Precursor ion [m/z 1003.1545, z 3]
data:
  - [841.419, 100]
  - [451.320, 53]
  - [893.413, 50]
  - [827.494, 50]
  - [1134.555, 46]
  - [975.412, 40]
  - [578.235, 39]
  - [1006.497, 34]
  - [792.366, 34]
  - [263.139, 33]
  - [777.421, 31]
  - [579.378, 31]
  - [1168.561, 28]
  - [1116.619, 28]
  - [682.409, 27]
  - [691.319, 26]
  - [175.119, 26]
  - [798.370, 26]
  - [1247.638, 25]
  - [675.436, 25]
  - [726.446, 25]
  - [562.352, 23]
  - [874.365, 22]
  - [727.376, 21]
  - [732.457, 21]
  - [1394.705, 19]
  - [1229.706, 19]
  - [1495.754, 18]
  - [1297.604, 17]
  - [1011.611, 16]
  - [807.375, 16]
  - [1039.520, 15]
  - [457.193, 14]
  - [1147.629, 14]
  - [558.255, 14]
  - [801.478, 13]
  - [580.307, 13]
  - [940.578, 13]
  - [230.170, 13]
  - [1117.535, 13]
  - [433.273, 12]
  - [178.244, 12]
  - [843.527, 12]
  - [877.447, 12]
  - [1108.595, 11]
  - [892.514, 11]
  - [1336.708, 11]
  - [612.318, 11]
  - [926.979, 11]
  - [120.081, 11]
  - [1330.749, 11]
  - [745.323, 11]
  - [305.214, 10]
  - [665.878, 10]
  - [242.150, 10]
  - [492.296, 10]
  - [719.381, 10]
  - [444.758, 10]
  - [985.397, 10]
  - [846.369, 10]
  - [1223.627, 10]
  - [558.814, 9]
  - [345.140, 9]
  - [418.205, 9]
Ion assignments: 175.119 [y1 +R], 418.205 [y3 +QD], 578.235 [y4 +C[Carbamidomethyl]], 691.319 [y5 +L], 792.366 [y6 +T], 893.413 [y7 +T], 1006.497 [y8 +L], 1134.555 [y9 +Q], 1247.638 [y10 +L], 1394.705 [y11 +F], 1495.754 [y12 +T], 433.273 [b1 +[TMTpro]-Q], 580.307 [b2 +M[Oxidation]], 727.376 [b3 +F], 841.419 [b4 +N], 1039.520 [b6 +PT], 1168.561 [b7 +E], 1297.604 [b8 +E], 1117.535 [y9-NH3], 777.421 [b4-CH4SO], 242.150 [internal LQ], 345.140 [internal ESQ], 457.193 [internal PTEE], 120.081 [F immonium], 305.214 [whole tag]
Possible sequences: {"[TMTpro]-QM[Oxidation]FNPTEESQTFLQLTTLC[Carbamidomethyl]QDR": "high, 99%"}
Chemical formula: C122[13C]7H204N32[15N]2O44S2
Calculated mass: 3006.4388 Da
Intensity explained: 47%
Cleavages seen: 18 of 21
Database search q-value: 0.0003
Residues the ladder does not order: P5-T6, S9-Q10, Q20-D21

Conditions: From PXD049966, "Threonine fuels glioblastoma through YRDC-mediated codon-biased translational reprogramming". Taxonomy: Homo sapiens. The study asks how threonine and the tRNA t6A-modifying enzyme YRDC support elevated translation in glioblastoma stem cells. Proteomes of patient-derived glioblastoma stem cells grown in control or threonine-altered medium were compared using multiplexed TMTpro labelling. Digested with trypsin. Precursors were fragmented using HCD; instrument: Orbitrap Fusion Lumos.